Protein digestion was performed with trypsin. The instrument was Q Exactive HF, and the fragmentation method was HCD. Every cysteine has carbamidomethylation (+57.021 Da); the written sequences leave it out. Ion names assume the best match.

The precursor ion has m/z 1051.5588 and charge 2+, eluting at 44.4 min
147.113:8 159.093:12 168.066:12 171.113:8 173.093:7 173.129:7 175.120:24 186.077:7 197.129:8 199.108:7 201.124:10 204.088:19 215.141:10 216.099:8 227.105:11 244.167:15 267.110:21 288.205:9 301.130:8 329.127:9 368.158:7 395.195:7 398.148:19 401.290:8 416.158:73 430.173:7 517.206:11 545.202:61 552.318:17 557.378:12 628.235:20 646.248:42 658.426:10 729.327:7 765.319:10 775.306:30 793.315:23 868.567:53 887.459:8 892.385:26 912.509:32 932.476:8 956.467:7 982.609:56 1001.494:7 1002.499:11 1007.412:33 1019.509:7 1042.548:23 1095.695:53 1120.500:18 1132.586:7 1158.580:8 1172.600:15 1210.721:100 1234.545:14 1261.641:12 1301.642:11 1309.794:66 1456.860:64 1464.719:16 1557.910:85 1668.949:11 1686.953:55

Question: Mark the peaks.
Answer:
y1 +R 175.120
y2 +L 288.205
y3 +I 401.290
y5 +GV 557.378
y6 +T 658.426
y8 +PL 868.567
y9 +N 982.609
y10 +I 1095.695
y11 +D 1210.721
y12 +V 1309.794
y13 +F 1456.860
y14 +T 1557.910
y15 +E 1686.953
y16²⁺ +H 912.509
b3 +DYH 416.158
b4 +E 545.202
b5 +T 646.248
b6 +F 793.315
b7 +V 892.385
b8 +D 1007.412
b9 +I 1120.500
b10 +N 1234.545
y15-H2O 1668.949
b3-H2O 398.148
b5-H2O 628.235
b6-H2O 775.306
a4 517.206
p-H2O²⁺ 1042.548
int LT-H2O 197.129
int LT 215.141
int HE 267.110
int YH 301.130
int HET 368.158
int YHE 430.173

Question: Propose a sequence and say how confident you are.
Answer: DYHETFVDINPLTGVILR - very strong